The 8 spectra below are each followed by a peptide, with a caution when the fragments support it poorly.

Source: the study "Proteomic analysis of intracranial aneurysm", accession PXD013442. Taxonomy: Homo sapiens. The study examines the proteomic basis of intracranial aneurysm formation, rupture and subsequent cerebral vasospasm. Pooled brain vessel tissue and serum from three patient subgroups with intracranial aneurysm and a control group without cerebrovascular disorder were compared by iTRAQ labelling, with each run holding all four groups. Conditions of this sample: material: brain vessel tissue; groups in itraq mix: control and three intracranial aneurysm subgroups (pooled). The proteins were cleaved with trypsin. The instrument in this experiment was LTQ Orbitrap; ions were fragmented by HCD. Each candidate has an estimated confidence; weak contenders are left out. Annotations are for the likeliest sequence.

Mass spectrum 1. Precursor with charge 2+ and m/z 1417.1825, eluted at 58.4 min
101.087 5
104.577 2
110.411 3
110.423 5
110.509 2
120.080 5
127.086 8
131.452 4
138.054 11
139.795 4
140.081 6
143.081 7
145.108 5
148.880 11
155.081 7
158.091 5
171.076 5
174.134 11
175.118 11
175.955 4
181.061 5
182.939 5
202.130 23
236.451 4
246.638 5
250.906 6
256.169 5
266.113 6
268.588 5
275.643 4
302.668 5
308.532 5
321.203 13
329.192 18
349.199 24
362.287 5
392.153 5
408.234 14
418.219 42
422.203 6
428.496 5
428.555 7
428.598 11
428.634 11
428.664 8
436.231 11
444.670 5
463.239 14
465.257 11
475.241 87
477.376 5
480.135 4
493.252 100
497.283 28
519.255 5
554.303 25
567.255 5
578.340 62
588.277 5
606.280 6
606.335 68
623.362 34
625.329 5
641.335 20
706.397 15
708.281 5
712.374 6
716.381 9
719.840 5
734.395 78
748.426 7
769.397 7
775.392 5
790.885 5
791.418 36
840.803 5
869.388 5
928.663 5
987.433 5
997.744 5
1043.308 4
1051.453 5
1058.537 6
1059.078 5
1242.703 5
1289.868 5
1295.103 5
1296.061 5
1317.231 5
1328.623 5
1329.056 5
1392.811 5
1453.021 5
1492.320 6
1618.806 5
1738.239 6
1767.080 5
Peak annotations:
175.118: y1 +R
329.192: y3 +GP
497.283: y5 +PA
554.303: y6 +G
641.335: y7 +S
712.374: y8 +A
769.397: y9 +G
202.130: b1 +[iTRAQ4plex]-G
349.199: b2 +F
436.231: b3 +S
493.252: b4 +G
606.335: b5 +L
734.395: b6 +Q
791.418: b7 +G
1058.537: b10 +PP[Oxidation]G
158.091: y1-NH3
418.219: b3-H2O
475.241: b4-H2O
716.381: b6-H2O
174.134: a1
321.203: a2
408.234: a3
465.257: a4
578.340: a5
706.397: a6
127.086: internal GP-CO
143.081: internal P[Oxidation]G-CO
155.081: internal GP
171.076: internal P[Oxidation]G
120.080: F immonium
145.108: tag ion
Assignment: [iTRAQ4plex]-GFSGLQGPP[Oxidation]GPP[Oxidation]GSPGEQGPSGASGPAGPR [0.30]; [iTRAQ4plex]-GFSGLQGPP[Oxidation]GPPGSP[Oxidation]GEQGPSGASGPAGPR [0.30]; none of these [0.40]
The fragments leave the site open.
Observed mass: 2832.350 Da

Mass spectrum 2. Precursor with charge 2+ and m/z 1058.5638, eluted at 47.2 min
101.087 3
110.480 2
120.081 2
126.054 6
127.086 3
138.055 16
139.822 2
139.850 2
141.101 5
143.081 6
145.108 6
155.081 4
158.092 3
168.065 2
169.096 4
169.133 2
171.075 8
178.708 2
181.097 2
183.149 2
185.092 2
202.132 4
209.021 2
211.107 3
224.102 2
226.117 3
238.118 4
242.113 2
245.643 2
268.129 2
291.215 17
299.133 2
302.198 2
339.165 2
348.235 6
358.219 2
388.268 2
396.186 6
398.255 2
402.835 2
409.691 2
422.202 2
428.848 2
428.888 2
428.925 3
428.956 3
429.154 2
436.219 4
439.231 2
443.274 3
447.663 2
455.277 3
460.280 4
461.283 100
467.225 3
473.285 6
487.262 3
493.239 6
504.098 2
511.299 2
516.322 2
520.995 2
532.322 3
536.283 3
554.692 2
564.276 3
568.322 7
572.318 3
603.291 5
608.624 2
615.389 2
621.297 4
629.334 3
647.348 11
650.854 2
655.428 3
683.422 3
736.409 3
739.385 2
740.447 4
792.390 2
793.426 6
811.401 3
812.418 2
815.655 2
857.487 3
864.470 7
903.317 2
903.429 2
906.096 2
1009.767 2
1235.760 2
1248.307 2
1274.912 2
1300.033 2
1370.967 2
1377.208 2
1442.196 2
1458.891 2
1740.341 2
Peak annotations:
291.215: y1 +K[iTRAQ4plex]
348.235: y2 +G
461.283: y3 +P[Oxidation]
647.348: y5 +GE
857.487: y7 +PL
398.255: b3 +[iTRAQ4plex]-VGP
511.299: b4 +P[Oxidation]
568.322: b5 +G
736.409: b7 +PA
793.426: b8 +G
864.470: b9 +A
443.274: y3-H2O
572.318: y4-H2O
629.334: y5-H2O
226.117: internal GPA
242.113: internal GAP[Oxidation]
268.129: internal GPP[Oxidation]
299.133: internal GAP[Oxidation]G
339.165: internal P[Oxidation]GPA
396.186: internal P[Oxidation]GPAG
436.219: internal PP[Oxidation]GPA
467.225: internal P[Oxidation]GPAGA
493.239: internal PP[Oxidation]GPAG
145.108: tag ion
Assignment: [iTRAQ4plex]-VGPP[Oxidation]GPAGAP[Oxidation]GPAGPLGEP[Oxidation]GK[iTRAQ4plex] [0.70]; none of these [0.30]
Observed mass: 2115.113 Da

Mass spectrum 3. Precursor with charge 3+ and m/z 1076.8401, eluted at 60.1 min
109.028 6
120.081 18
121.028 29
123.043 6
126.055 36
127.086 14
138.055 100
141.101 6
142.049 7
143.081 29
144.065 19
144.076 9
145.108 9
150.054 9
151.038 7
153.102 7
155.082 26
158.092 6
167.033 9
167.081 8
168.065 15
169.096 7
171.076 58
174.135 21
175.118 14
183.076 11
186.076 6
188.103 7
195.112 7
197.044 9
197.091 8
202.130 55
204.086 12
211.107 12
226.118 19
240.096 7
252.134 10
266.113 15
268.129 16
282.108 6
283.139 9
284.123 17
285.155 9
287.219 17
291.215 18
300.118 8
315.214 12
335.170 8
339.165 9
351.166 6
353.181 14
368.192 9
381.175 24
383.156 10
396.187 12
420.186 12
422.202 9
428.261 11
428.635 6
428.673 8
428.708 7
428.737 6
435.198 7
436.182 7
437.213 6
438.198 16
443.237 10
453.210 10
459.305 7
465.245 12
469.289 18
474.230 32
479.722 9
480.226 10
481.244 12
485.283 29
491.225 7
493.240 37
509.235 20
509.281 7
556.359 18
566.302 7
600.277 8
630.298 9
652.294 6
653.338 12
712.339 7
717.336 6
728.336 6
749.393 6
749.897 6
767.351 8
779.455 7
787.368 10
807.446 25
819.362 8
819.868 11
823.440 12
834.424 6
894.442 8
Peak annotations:
175.118: y1 +R
630.298: y6
717.336: y7 +S
479.722: y10++ +P[Oxidation]GA
819.362: y17++
202.130: b1 +[iTRAQ4plex]-G
315.214: b2 +L
428.261: b3 +P[Oxidation]
485.283: b4 +G
807.446: b8
158.092: y1-NH3
509.281: y5-CH4SO
566.302: y6-CH4SO
653.338: y7-CH4SO
894.442: y10-CH4SO
787.368: y17-CH4SO++
174.135: a1
287.219: a2
779.455: a8
120.081: F immonium
145.108: tag ion
480.226: y10++ 13C
819.868: y17++ 13C
Assignment: [iTRAQ4plex]-GLP[Oxidation]GPPGAP[Oxidation]GPQGFQGPPGEP[Oxidation]GEP[Oxidation]GASGPM[Oxidation]GPR [0.15]; [iTRAQ4plex]-GLP[Oxidation]GPPGAP[Oxidation]GPQGFQGPP[Oxidation]GEPGEP[Oxidation]GASGPM[Oxidation]GPR [0.15]; none of these [0.70]
The fragments leave the site open.
Observed mass: 3227.498 Da

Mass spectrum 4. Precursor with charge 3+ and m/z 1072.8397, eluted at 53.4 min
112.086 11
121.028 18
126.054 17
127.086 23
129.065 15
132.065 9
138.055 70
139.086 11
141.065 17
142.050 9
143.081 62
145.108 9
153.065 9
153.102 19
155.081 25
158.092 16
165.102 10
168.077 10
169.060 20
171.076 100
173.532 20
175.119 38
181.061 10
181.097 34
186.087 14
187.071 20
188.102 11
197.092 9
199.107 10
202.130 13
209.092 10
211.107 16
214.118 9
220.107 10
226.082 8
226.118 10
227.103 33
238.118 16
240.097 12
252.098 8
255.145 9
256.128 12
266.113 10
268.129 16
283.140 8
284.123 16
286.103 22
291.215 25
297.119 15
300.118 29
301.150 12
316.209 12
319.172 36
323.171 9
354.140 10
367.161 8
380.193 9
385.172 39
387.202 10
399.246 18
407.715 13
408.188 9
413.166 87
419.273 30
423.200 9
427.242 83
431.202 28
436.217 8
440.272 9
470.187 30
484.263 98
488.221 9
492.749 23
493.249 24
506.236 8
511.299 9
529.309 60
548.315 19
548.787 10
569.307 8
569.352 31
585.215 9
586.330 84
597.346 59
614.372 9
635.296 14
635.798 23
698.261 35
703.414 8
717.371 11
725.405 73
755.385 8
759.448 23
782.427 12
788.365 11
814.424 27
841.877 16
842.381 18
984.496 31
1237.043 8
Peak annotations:
175.119: y1 +R
319.172: y3 +GS
529.309: y5 +PI
586.330: y6 +G
717.371: y7 +M
814.424: y8 +P
407.715: y8++
984.496: y10 +P[Oxidation]G
492.749: y10++
635.296: y13++ +P[Oxidation]GD
202.130: b1 +[iTRAQ4plex]-G
427.242: b3 +PQ
484.263: b4 +G
597.346: b5 +L
725.405: b6 +Q
782.427: b7 +G
158.092: y1-NH3
511.299: y5-H2O
569.307: y6-NH3
399.246: a3
569.352: a5
186.087: internal GGA
238.118: internal TGP-H2O
256.128: internal TGP
268.129: internal GPP[Oxidation]
283.140: internal PQG
286.103: internal P[Oxidation]GD
300.118: internal P[Oxidation]GE
413.166: internal P[Oxidation]GEP[Oxidation]
470.187: internal P[Oxidation]GEP[Oxidation]G
585.215: internal P[Oxidation]GEP[Oxidation]GD
112.086: R-NH3 immonium
145.108: tag ion
493.249: y10++ 13C
Assignment: [iTRAQ4plex]-GPQGLQGQQGGAGP[Oxidation]TGPP[Oxidation]GEP[Oxidation]GDP[Oxidation]GPMGPIGSR [0.20]; [iTRAQ4plex]-GPQGLQGQQGGAGPTGP[Oxidation]P[Oxidation]GEP[Oxidation]GDP[Oxidation]GPMGPIGSR [0.20]; none of these [0.60]
The fragments leave the site open.
Observed mass: 3215.497 Da

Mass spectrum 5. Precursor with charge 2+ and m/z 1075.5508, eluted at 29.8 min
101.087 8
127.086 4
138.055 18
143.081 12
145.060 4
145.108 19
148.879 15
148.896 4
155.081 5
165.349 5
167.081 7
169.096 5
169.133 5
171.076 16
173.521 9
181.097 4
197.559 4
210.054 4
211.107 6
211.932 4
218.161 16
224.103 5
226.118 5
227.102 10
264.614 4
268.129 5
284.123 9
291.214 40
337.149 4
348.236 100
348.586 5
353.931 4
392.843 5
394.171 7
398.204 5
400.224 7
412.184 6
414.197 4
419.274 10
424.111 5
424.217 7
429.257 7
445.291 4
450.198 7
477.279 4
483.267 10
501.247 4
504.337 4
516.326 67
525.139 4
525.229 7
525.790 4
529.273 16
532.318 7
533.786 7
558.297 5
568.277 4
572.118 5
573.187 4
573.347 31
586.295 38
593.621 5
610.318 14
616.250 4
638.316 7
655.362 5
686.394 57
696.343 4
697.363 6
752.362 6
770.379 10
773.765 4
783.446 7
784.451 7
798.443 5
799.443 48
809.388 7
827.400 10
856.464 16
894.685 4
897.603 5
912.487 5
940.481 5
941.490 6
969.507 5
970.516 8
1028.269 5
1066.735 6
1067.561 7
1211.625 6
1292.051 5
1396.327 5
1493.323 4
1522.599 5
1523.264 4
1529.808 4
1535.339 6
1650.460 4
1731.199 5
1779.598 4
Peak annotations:
291.214: y1 +K[iTRAQ4plex]
348.236: y2 +G
419.274: y3 +A
516.326: y4 +P
573.347: y5 +G
686.394: y6 +P[Oxidation]
799.443: y7 +P[Oxidation]
856.464: y8 +G
969.507: y9 +P[Oxidation]
533.786: y10++ +P
529.273: b4
586.295: b5 +G
770.379: b7 +PS
827.400: b8 +G
940.481: b9 +I
752.362: b7-H2O
809.388: b8-H2O
218.161: a1
558.297: a5
912.487: a9
127.086: internal GP-CO
143.081: internal GP[Oxidation]-CO
145.060: internal SG
155.081: internal GP
169.096: internal PA
171.076: internal GP[Oxidation]
211.107: internal PP[Oxidation]
226.118: internal GPA
227.102: internal P[Oxidation]P[Oxidation]
268.129: internal P[Oxidation]GP
284.123: internal GP[Oxidation]P[Oxidation]
412.184: internal P[Oxidation]GPSG
525.229: internal P[Oxidation]P[Oxidation]GPSG
145.108: tag ion
Assignment: [iTRAQ4plex]-TGP[Oxidation]P[Oxidation]GPSGISGPP[Oxidation]GP[Oxidation]P[Oxidation]GPAGK[iTRAQ4plex] [0.70]; none of these [0.30]
Observed mass: 2149.087 Da

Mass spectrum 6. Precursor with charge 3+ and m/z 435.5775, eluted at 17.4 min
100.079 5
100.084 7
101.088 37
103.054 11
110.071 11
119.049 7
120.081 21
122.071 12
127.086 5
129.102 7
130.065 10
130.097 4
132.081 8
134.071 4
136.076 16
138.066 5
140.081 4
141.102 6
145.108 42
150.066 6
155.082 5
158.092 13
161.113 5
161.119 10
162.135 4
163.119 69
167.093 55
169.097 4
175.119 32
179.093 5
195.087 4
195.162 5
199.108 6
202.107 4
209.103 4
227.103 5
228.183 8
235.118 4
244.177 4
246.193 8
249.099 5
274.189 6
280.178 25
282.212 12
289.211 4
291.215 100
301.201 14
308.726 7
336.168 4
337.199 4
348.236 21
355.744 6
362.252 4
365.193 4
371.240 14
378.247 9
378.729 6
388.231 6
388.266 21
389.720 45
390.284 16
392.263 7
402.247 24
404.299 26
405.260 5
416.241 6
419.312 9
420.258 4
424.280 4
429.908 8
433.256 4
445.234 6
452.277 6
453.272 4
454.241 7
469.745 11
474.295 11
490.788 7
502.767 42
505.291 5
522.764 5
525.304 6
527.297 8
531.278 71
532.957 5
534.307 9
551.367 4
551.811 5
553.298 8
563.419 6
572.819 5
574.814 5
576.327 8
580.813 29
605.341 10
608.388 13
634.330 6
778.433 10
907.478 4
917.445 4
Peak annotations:
175.119: y1 +R
778.433: y5
389.720: y5++
907.478: y6 +E
454.241: y6++
502.767: y7++ +P
531.278: y8++ +G
244.177: b1 +[iTRAQ4plex]-V
301.201: b2 +G
527.297: b4 +PE
158.092: y1-NH3
445.234: y6-H2O++
522.764: y8-NH3++
136.076: Y immonium
145.108: tag ion
Assignment: [iTRAQ4plex]-VGPEAD[Dehydrated]K[iTRAQ4plex]YR [0.85]; none of these [0.15]
PTMs: an iTRAQ 4-plex tag on the N-terminus, dehydration on D6 and an iTRAQ 4-plex tag on K7 | Calculated mass: 1303.7128 Da | From protein: Fibrinogen gamma chain (FGG, P02679) | Observed mass: 1303.711 Da

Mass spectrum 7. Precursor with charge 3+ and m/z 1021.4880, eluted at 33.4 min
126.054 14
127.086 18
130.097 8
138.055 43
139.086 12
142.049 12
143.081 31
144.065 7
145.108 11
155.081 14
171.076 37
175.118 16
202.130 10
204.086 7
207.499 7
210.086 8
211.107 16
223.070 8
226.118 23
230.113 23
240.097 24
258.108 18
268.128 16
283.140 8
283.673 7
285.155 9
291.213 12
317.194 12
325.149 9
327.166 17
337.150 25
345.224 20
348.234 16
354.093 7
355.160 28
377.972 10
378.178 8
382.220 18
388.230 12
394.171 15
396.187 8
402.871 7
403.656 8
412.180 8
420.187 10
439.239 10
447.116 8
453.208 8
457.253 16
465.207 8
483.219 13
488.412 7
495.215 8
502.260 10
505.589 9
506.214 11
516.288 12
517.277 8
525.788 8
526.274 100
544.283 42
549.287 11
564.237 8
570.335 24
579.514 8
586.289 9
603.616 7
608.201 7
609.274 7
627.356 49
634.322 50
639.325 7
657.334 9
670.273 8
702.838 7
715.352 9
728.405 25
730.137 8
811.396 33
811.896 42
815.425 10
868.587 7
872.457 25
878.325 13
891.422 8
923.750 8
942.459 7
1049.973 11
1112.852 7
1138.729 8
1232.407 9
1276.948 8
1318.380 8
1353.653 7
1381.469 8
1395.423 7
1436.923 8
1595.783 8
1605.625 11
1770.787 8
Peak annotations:
175.118: y1 +R
345.224: y3 +GI
570.335: y5 +PQ
627.356: y6 +G
728.405: y7 +T
872.457: y9 +GS
549.287: y11++ +PQ
634.322: y13++ +P[Oxidation]G
811.396: y17++
202.130: b1 +[iTRAQ4plex]-G
457.253: b4 +PTG
544.283: b5 +S
657.334: b6 +P[Oxidation]
382.220: b3-H2O
439.239: b4-H2O
526.274: b5-H2O
639.325: b6-H2O
516.288: a5
226.118: internal AGP
240.097: internal GSP[Oxidation]-H2O
258.108: internal GSP[Oxidation]
268.128: internal GPP[Oxidation]
283.140: internal GPQ
325.149: internal GPP[Oxidation]G
355.160: internal SGPP[Oxidation]
396.187: internal P[Oxidation]GPQ
453.208: internal P[Oxidation]GPQG
483.219: internal PP[Oxidation]GSAG
145.108: tag ion
811.896: y17++ 13C
Assignment: [iTRAQ4plex]-GPTGSP[Oxidation]GTSGPP[Oxidation]GSAGPP[Oxidation]GSP[Oxidation]GPQGSTGPQGIR [0.35]; none of these [0.65]
Observed mass: 3061.442 Da

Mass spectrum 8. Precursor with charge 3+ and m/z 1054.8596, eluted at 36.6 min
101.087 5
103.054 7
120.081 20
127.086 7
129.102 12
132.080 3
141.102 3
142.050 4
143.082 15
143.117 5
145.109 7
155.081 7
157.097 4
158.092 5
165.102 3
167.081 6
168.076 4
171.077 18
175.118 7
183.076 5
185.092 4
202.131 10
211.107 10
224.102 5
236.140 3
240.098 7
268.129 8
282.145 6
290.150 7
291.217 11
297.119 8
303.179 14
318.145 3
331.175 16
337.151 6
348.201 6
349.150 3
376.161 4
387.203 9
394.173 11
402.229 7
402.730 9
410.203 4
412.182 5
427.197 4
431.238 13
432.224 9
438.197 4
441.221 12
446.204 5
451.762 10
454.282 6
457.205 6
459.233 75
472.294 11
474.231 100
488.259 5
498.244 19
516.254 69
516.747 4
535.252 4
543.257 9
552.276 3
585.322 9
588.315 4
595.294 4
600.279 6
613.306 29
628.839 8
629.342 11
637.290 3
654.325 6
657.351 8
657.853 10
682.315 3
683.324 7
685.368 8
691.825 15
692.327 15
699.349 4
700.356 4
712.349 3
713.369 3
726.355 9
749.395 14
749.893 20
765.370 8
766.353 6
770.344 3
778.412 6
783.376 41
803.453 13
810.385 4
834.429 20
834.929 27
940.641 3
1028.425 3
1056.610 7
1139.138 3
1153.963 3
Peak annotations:
175.118: y1 +R
474.231: y4 +P[Oxidation]GE
803.453: y6 +GK[iTRAQ4plex]
402.229: y6++
451.762: y7++ +V
628.839: y11++
657.351: y12++ +G
749.395: y14++ +PS
834.429: y16++ +P[Oxidation]G
202.131: b1 +[iTRAQ4plex]-G
331.175: b2 +E
459.233: b3 +Q
516.254: b4 +G
613.306: b5 +P
726.355: b6 +P[Oxidation]
783.376: b7 +G
158.092: y1-NH3
457.205: y4-NH3
441.221: b3-H2O
498.244: b4-H2O
595.294: b5-H2O
765.370: b7-H2O
766.353: b7-NH3
303.179: a2
431.238: a3
488.259: a4
127.086: internal GP-CO
129.102: internal VG-CO
143.082: internal P[Oxidation]G-CO
155.081: internal GP
157.097: internal VG
167.081: internal PS-H2O
171.077: internal P[Oxidation]G
185.092: internal PS
211.107: internal PP[Oxidation]
268.129: internal GPP[Oxidation]
318.145: internal P[Oxidation]GF
410.203: internal PSGPA
412.182: internal EQGP
438.197: internal P[Oxidation]GPP[Oxidation]G
446.204: internal P[Oxidation]GFQ
535.252: internal PP[Oxidation]GPP[Oxidation]G
543.257: internal PP[Oxidation]GFQ
600.279: internal PP[Oxidation]GFQG
120.081: F immonium
145.109: tag ion
629.342: y11++ 13C
657.853: y12++ 13C
749.893: y14++ 13C
834.929: y16++ 13C
Assignment: [iTRAQ4plex]-GEQGPP[Oxidation]GPP[Oxidation]GFQGLP[Oxidation]GPSGPAGEVGK[iTRAQ4plex]P[Oxidation]GER [0.70]; none of these [0.30]
Observed mass: 3161.557 Da